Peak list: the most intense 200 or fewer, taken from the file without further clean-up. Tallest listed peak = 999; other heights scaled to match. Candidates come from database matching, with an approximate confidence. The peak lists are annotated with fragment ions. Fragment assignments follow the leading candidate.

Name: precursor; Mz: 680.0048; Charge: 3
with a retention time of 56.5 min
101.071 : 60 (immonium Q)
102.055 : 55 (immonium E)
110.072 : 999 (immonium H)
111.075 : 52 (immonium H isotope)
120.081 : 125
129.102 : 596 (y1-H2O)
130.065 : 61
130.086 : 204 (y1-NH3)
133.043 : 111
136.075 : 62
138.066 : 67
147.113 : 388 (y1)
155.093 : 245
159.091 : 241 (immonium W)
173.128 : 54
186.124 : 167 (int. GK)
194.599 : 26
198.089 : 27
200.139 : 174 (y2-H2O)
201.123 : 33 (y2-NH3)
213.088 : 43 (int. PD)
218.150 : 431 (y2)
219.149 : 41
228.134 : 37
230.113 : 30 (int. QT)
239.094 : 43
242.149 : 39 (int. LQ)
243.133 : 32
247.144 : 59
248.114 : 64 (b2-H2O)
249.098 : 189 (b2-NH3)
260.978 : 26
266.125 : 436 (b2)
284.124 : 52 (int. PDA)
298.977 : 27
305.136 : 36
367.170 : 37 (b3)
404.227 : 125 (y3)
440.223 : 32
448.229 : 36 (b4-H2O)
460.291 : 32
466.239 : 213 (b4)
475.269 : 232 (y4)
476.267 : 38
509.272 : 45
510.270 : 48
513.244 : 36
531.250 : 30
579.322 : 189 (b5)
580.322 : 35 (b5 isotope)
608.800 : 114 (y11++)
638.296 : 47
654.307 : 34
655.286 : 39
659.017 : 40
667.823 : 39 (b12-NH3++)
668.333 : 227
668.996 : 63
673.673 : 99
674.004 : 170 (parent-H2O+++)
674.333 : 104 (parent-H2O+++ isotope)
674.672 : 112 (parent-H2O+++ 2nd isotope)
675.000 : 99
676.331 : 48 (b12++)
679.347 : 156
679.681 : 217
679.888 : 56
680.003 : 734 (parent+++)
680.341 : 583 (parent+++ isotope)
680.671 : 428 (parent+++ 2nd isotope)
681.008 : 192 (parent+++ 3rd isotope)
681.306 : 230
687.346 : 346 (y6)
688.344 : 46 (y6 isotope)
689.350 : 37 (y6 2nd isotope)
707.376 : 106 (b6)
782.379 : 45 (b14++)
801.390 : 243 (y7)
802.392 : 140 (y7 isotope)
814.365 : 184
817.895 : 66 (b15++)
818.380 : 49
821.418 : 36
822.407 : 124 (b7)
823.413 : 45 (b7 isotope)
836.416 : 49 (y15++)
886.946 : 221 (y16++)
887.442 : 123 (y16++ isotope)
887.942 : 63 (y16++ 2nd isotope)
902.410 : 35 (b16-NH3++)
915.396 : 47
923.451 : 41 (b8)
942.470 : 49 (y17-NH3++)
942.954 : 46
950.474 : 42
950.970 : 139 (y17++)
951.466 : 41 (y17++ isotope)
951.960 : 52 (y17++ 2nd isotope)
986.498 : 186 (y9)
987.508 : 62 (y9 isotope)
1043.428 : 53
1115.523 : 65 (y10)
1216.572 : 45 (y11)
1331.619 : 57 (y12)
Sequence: HQTVLQN[+0.9840]TEGKNPDAWAK [99%]
Molecular formula: C88H136N26O30 | Monoisotopic mass: 2036.9916 Da | Explained intensity: 76% | Backbone bonds with an ion: 15 of 17 | Protein match: Serotransferrin (TF, F7DHR8) | Species: Macaca mulatta

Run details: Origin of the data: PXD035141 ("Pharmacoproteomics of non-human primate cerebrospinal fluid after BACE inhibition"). Source organism: Macaca mulatta. Recorded for this sample: material: cerebrospinal fluid. Digestion of the proteins employed trypsin. Precursors were fragmented using HCD; instrument: Q Exactive.